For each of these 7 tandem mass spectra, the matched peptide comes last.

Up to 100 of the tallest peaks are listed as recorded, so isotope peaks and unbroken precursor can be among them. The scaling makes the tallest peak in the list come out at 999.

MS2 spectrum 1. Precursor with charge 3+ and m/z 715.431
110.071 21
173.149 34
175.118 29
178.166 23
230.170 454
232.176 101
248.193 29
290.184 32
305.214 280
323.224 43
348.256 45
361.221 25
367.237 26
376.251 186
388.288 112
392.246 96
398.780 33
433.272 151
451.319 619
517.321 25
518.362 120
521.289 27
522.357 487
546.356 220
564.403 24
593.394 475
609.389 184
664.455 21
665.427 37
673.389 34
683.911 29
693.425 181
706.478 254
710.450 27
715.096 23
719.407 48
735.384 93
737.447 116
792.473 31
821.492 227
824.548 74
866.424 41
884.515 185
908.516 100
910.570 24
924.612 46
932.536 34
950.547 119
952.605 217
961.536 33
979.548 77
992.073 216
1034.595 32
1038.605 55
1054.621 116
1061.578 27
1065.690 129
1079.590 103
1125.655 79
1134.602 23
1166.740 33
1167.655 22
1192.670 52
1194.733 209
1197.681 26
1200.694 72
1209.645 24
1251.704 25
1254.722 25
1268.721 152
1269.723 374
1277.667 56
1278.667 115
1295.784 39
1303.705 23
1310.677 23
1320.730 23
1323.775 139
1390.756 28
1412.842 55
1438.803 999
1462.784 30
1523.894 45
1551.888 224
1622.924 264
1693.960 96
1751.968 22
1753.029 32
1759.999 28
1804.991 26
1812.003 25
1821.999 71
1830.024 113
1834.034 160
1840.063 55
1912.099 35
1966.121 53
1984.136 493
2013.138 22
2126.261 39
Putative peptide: [TMTpro]-SK[TMTpro]QLEEDIAAK[TMTpro] (prob. 99%)
PTMs: a TMTpro tag on the N-terminus, a TMTpro tag on K2 and a TMTpro tag on K11; Molecular formula: C76[13C]21H165N17[15N]6O29; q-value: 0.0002
Peak annotations: 305.21 cleaved tag, 392.25 b1, 451.32 y1, 522.36 y2, 593.39 y3, 706.48 y4, 824.55 b2, 924.61 a3, 932.54 y6-H2O, 950.55 y6, 952.61 b3, 1061.58 y7-H2O, 1065.69 b4, 1079.59 y7, 1166.74 a5, 1192.67 y8, 1194.73 b5, 1295.78 a6, 1303.71 y9-NH3, 1320.73 y9, 1323.78 b6, 1438.80 b7, 1523.89 a8, 1551.89 b8, 1622.92 b9, 1693.96 b10, 1753.03 y10

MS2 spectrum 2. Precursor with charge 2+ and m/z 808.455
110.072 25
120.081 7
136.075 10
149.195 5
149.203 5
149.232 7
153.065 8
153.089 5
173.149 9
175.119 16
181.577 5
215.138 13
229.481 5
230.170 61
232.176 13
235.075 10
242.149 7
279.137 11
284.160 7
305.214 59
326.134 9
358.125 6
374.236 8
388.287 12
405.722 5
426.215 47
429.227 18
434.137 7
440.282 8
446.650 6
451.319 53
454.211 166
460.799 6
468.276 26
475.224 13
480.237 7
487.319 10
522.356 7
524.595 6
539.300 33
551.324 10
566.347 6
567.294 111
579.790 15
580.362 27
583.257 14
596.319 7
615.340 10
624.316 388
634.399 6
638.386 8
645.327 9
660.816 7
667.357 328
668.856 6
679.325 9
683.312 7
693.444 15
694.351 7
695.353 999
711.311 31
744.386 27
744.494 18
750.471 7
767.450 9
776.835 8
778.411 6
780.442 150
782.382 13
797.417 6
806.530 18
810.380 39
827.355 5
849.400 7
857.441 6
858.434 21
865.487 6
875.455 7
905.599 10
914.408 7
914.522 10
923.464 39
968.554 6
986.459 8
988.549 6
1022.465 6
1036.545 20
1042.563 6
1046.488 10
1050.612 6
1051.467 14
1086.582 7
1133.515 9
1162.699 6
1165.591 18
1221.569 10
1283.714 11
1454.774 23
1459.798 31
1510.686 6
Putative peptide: [+304.2071]-C[+45.9877]EQVLIEK[+304.2071] (prob. 90%)
Peak annotations: 305.21 cleaved tag, 426.22 a1, 451.32 y1, 454.21 b1, 580.36 y2, 583.26 b2, 683.31 a3, 693.44 y3, 711.31 b3, 782.38 a4, 806.53 y4, 810.38 b4, 905.60 y5, 923.46 b5, 1036.55 b6, 1162.70 y7, 1165.59 b7

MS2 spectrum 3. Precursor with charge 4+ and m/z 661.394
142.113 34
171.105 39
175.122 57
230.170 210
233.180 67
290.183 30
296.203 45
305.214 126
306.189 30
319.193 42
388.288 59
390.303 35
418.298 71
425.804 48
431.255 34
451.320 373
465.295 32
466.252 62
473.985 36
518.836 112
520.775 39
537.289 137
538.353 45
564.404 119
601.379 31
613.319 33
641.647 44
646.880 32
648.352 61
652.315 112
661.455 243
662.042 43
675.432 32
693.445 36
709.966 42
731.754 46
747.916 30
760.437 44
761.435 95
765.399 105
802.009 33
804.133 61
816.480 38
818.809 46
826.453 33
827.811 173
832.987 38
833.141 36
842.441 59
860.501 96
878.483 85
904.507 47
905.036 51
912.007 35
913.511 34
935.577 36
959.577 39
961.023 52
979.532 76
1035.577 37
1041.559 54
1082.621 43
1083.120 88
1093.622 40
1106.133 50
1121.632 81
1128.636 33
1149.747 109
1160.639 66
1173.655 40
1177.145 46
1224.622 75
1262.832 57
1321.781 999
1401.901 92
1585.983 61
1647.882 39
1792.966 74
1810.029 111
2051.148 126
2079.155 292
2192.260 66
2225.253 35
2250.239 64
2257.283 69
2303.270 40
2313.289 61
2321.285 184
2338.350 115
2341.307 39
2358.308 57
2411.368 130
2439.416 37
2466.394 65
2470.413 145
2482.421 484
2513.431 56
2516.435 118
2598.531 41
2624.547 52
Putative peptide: [+304.2071]-LK[+304.2071]GELLRPSPTC[+45.9877]EIK[+304.2071] (prob. 90%)
Peak annotations: 305.21 cleaved tag, 390.30 a1, 418.30 b1, 425.80 b2^2, 451.32 y1, 518.84 b4^2, 520.78 y6^2, 564.40 y2, 675.43 y3-H2O, 693.45 y3, 709.97 b7^2, 802.01 b9^2, 842.44 y4, 1149.75 b5, 1224.62 y8, 1262.83 b6, 1321.78 parent^2, 1401.90 b7-NH3, 1585.98 b9-NH3, 1792.97 y13, 2051.15 a13, 2079.16 b13, 2225.25 y14

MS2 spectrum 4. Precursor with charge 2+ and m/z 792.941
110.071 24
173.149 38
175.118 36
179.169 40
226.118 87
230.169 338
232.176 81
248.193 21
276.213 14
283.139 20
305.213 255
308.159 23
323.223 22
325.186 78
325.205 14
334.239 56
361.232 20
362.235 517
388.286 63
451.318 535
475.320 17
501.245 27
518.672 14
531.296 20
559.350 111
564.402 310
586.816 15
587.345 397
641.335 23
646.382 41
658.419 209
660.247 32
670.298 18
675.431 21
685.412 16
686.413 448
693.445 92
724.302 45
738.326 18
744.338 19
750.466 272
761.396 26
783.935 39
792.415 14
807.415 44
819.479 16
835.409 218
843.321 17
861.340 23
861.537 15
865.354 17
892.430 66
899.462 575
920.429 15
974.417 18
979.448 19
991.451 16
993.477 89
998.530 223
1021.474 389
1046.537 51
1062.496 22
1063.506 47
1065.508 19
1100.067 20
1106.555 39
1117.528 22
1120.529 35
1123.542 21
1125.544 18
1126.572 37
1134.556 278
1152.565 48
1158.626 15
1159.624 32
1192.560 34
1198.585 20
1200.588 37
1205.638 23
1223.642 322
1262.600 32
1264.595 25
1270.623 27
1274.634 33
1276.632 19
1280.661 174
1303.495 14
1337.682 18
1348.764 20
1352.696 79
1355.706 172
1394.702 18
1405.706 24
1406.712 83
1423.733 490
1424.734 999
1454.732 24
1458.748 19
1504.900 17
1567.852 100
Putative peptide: [+304.2071]-GPQVC[+45.9877]GELK[+304.2071] (prob. 90%)
Peak annotations: 226.12 int. PQ, 305.21 cleaved tag, 325.19 int. PQV, 334.24 a1, 362.24 b1, 451.32 y1, 559.35 a3, 564.40 y2, 587.35 b3, 658.42 a4, 660.25 int. PQVC[+45.9877]GE, 675.43 y3-H2O, 686.41 b4, 693.45 y3, 750.47 y4, 783.94 parent-H2O^2, 807.42 a5, 835.41 b5, 892.43 b6, 899.46 y5, 993.48 a7, 998.53 y6, 1021.47 b7, 1106.56 a8, 1117.53 b8-NH3, 1134.56 b8, 1205.64 y8-H2O, 1223.64 y8

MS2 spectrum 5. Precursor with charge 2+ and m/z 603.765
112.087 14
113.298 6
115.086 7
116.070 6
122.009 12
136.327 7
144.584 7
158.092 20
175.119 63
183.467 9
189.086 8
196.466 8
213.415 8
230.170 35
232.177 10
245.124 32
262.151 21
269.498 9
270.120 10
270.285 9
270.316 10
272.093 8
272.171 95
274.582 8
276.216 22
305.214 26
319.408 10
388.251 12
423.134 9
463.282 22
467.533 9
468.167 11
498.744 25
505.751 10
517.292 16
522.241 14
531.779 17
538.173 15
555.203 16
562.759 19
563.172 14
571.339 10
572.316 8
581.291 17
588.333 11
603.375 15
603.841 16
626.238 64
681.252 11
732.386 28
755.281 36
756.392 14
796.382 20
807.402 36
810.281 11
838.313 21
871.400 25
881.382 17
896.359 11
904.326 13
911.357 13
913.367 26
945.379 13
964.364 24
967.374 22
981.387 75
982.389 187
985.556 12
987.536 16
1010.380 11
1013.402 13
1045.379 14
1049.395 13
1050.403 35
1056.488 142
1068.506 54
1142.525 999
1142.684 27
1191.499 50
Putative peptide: [+304.2071]-M[+15.9949]EASGC[+45.9877]SR (prob. 90%)
Peak annotations: 112.09 imm(R-NH3), 158.09 y1-NH3, 175.12 y1, 245.12 y2-NH3, 262.15 y2, 305.21 cleaved tag, 468.17 y4, 517.29 b2-CH4SO, 538.17 y5-NH3, 555.20 y5, 581.29 b2, 588.33 b3-CH4SO, 626.24 y6, 732.39 b5-CH4SO, 755.28 y7, 796.38 b5, 881.38 b6-CH4SO, 945.38 b6

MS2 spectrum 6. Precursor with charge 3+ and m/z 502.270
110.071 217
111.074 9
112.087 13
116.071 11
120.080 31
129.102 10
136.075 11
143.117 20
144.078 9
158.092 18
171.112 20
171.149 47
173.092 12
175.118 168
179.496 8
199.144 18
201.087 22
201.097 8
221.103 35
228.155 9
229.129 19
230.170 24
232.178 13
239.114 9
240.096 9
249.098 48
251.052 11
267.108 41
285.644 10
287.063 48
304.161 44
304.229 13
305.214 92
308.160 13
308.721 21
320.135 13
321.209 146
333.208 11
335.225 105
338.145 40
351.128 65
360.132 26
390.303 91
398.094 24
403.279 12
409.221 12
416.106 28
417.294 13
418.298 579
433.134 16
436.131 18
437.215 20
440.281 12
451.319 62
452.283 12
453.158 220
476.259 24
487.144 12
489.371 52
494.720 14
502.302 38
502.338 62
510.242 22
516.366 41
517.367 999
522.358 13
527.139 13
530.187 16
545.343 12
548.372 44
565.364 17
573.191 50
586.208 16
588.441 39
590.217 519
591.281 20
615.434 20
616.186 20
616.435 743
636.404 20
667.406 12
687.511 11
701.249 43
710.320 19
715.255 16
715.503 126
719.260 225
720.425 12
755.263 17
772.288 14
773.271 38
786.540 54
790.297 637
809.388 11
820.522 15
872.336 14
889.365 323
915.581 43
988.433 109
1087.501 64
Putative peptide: [+304.2071]-LVVVAEHC[+45.9877]ER (prob. 90%)
Peak annotations: 110.07 imm(H), 111.07 imm(H) 13C, 112.09 imm(R-NH3), 143.12 int. VA-CO, 158.09 y1-NH3, 171.11 int. VA, 171.15 int. VV-CO, 173.09 int. AE-CO, 175.12 y1, 199.14 int. VV, 201.09 int. AE, 239.11 int. EH-CO, 249.10 int. EH-H2O, 267.11 int. EH, 287.06 int. HC[+45.9877], 304.16 y2, 305.21 cleaved tag, 320.14 int. AEH-H2O, 338.15 int. AEH, 351.13 y5-H2O^2, 360.13 y5^2, 390.30 a1, 398.09 int. EHC[+45.9877]-H2O, 416.11 int. EHC[+45.9877], 418.30 b1, 436.13 y3-NH3, 437.22 int. VAEH, 453.16 y3, 487.14 int. AEHC[+45.9877], 489.37 a2, 494.72 y8^2, 517.37 b2, 573.19 y4-NH3, 588.44 a3, 590.22 y4, 616.44 b3, 687.51 a4, 701.25 y5-H2O, 715.50 b4, 719.26 y5, 772.29 y6-H2O, 773.27 y6-NH3, 786.54 b5, 790.30 y6, 872.34 y7-NH3, 889.37 y7, 915.58 b6, 988.43 y8, 1087.50 y9

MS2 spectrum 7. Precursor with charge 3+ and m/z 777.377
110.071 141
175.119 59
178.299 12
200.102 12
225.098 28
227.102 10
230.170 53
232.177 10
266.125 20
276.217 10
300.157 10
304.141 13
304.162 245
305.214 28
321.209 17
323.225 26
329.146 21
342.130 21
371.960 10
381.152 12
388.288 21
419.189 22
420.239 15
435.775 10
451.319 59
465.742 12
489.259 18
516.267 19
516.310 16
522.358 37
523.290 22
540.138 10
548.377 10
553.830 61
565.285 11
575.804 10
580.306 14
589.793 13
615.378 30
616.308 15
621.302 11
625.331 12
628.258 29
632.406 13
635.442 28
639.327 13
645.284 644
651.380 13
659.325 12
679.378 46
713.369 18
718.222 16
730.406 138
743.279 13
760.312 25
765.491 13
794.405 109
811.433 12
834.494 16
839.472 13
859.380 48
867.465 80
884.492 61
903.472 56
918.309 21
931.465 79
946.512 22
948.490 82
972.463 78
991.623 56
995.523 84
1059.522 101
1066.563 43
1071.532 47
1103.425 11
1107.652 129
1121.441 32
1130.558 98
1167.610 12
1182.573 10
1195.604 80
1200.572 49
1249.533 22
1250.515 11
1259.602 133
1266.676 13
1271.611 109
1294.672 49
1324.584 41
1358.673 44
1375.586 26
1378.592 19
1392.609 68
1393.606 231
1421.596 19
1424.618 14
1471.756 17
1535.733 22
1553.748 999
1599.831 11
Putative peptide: [TMTpro]-M[Oxidation]AGVDHQAEVIVDPEDER (prob. 99%)
PTMs: a TMTpro tag on the N-terminus and oxidation on M1; Molecular formula: C91[13C]7H157N25[15N]2O36S; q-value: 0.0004
Peak annotations: 110.07 imm(H), 175.12 y1, 200.10 int. QA, 227.10 int. PE, 266.13 int. HQ, 300.16 int. AEV, 304.16 y2, 305.21 cleaved tag, 329.15 int. QAE, 342.13 int. DPE, 381.15 int. DHQ, 419.19 y3, 516.31 b3-CH4SO, 523.29 b2, 580.31 b3, 615.38 b4-CH4SO, 621.30 b9-H2O^2, 628.26 y5-NH3, 645.28 y5, 651.38 a4, 679.38 b4, 730.41 b5-CH4SO, 743.28 y6-NH3, 760.31 y6, 794.41 b5, 859.38 y7, 867.47 b6-CH4SO, 903.47 a6, 931.47 b6, 972.46 y8, 995.52 b7-CH4SO, 1059.52 b7, 1066.56 b8-CH4SO, 1071.53 y9, 1130.56 b8, 1182.57 y10-H2O, 1195.60 b9-CH4SO, 1200.57 y10, 1259.60 b9, 1271.61 y11, 1294.67 b10-CH4SO, 1358.67 b10, 1471.76 b11

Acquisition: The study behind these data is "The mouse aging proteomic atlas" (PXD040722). organism=Mus musculus. Digestion of the proteins employed trypsin. Which instrument? Orbitrap Fusion Lumos.